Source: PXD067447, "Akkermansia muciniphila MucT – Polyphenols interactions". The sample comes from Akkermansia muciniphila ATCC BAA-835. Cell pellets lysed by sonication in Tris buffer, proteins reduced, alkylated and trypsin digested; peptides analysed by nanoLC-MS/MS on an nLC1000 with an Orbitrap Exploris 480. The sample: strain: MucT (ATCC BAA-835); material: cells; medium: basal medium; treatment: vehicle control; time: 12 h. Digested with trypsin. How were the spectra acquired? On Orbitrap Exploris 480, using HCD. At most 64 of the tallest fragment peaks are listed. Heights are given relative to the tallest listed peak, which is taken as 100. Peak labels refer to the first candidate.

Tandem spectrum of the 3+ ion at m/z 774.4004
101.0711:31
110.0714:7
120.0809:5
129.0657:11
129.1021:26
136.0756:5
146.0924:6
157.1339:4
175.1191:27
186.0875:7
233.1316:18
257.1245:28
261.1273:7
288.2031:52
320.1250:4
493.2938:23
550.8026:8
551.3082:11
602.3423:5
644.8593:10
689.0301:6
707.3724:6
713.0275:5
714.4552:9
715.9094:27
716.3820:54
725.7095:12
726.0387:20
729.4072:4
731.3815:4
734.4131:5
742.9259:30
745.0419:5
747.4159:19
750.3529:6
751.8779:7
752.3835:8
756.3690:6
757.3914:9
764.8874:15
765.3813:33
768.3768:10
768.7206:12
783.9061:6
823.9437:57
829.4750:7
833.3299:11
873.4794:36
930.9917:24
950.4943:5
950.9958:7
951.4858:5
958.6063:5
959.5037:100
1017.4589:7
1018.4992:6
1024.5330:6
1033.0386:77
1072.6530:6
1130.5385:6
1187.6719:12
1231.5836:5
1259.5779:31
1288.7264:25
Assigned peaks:
101.0711 → a2
120.0809 → immonium F
129.0657 → b2
175.1191 → y1
186.0875 → int(GQ)
257.1245 → b3
320.1250 → int(FGD)
602.3423 → y10(2+)
689.0301 → y18(3+)
715.9094 → y12(2+)
768.7206 → precursor-NH3(3+)
823.9437 → y14(2+)
873.4794 → y15(2+)
930.9917 → y16(2+)
950.4943 → y17-H2O(2+)
950.9958 → y17-NH3(2+)
959.5037 → y17(2+)
1024.5330 → y18-NH3(2+)
1033.0386 → y18(2+)
Proposed peptide: AGQFGDVTDNINTKEIVRTSR - 0.90
Modified residues: none
Formula: C97H161N31O35
Calculated monoisotopic mass: 2320.1771 Da
Mass error: +1.0 ppm
Matched intensity: 45%
Bond coverage: 9 of 20
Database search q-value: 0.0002
Source protein: 2-isopropylmalate synthase (leuA, B2ULC1)
Taxon: Akkermansia muciniphila